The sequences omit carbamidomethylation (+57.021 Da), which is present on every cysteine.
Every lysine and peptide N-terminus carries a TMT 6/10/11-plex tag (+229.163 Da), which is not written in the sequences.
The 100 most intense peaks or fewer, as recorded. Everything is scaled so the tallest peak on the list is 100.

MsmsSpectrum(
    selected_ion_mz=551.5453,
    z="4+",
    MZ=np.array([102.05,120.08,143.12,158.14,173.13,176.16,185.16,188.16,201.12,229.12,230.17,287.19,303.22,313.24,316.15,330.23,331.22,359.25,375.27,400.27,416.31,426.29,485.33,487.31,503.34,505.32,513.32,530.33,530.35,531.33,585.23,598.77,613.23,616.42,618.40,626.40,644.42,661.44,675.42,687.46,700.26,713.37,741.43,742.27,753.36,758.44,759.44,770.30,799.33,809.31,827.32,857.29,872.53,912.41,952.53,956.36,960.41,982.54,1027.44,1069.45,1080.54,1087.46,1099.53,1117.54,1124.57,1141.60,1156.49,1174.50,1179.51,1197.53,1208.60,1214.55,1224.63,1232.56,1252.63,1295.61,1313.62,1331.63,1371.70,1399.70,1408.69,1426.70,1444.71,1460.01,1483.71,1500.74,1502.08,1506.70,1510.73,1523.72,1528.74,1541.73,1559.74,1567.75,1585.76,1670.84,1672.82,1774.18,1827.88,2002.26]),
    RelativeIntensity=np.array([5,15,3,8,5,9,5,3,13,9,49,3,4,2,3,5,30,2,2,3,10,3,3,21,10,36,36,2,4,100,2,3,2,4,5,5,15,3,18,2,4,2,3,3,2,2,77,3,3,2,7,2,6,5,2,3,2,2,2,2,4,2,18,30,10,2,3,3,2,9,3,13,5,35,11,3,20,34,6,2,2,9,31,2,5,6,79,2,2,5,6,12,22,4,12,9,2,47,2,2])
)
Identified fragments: y2+ +EK = 505.32, y3+ +L = 618.40, y4+ +G = 675.42, y8+ = 1232.56, y9+ +V = 1331.63, y10+ +I = 1444.71, y11+ +D = 1559.74, y12+ +L = 1672.82, b1+ +T = 331.22, b3+ +LS = 531.33, b4+ +L = 644.42, b5+ +D = 759.44, b6+ +I = 872.53, b8+ +VD(ca) = 1124.57, b9+ +Q = 1252.63, b10+ +F = 1399.70, b11+ +E = 1528.74, b12+ +G = 1585.76, b14+ +LE = 1827.88, y1-NH3+ = 359.25, y2-H2O+ = 487.31, y8-H2O+ = 1214.55, y9-H2O+ = 1313.62, y10-H2O+ = 1426.70, y11-H2O+ = 1541.73, b2-H2O+ = 426.29, b3-H2O+ = 513.32, b4-H2O+ = 626.40, b5-H2O+ = 741.43, b11-H2O+ = 1510.73, b12-H2O+ = 1567.75, a1+ = 303.22, a2+ = 416.31, a3+ = 503.34, a4+ = 616.42, a9+ = 1224.63, a10+ = 1371.70, a11+ = 1500.74, internal LS-CO = 173.13, internal LS = 201.12, internal LD = 229.12, internal SLD = 316.15, imm. E = 102.05, imm. F = 120.08, tag ion = 230.17
Leading candidate: TLSLDIVDQFEGLEK, carrying a calcium ion in place of two protons (+37.947 Da) at an undetermined site (high, 90%)
Source protein: Alanine--glyoxylate aminotransferase (NEMVEDRAFT_v1g170730, A7SHM7) | Organism: Nematostella vectensis | Observed mass: 2202.152 Da

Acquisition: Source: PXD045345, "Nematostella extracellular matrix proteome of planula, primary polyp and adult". organism=Nematostella vectensis. Experimental condition: material: decellularized mesoglea (extracellular matrix). Protease used: trypsin. These spectra were measured on Q Exactive.